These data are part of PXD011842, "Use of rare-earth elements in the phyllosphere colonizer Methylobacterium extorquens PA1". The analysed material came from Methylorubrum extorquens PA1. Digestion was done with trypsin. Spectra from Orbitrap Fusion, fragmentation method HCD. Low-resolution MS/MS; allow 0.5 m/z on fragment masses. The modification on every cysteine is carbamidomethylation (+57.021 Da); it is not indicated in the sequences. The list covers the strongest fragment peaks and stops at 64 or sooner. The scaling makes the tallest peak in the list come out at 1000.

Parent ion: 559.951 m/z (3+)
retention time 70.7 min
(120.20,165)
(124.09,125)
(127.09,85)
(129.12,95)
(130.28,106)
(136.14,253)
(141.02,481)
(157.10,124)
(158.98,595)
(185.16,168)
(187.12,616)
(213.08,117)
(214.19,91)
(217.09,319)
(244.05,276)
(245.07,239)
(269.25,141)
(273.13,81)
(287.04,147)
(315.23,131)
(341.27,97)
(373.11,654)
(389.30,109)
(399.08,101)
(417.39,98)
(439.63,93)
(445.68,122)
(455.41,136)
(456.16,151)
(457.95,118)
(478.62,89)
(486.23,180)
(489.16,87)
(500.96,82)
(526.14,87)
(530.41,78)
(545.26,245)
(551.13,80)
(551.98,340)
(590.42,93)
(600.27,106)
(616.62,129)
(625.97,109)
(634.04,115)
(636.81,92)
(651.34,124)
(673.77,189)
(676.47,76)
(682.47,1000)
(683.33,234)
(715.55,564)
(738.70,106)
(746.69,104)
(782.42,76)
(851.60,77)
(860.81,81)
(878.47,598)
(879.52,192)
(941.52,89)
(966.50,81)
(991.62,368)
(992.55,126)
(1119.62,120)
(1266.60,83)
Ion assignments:
y3 +GHK: 341.27
y5 +GF: 545.26
y7 +GL: 715.55
y8 +Y: 878.47
y8++: 439.63
y9 +L: 991.62
y10 +Q: 1119.62
y11 +F: 1266.60
y11++: 634.04
y12++ +P: 682.47
y12+++: 455.41
y14++ +GA: 746.69
b2 +GE: 187.12
b3 +G: 244.05
b4 +A: 315.23
y1-H2O: 129.12
b8-H2O: 782.42
a2: 158.98
imm F: 120.20
imm Y: 136.14
y8 M+1: 879.52
y9 M+1: 992.55
Peptide call: GEGAPFQLYGLGFGHK (0.99)
Modified residues: none
Chemical formula: C79H112N20O21
Monoisotopic mass: 1676.8311 Da
Share of listed intensity explained: 49%
Backbone bonds with an ion: 10 of 15
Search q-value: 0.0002
From protein: N-acetyl-gamma-glutamyl-phosphate reductase (argC, A0A1S1P5A1)
Position in protein: 170-185
Taxon: Methylorubrum extorquens
Measured neutral mass: 1676.831 Da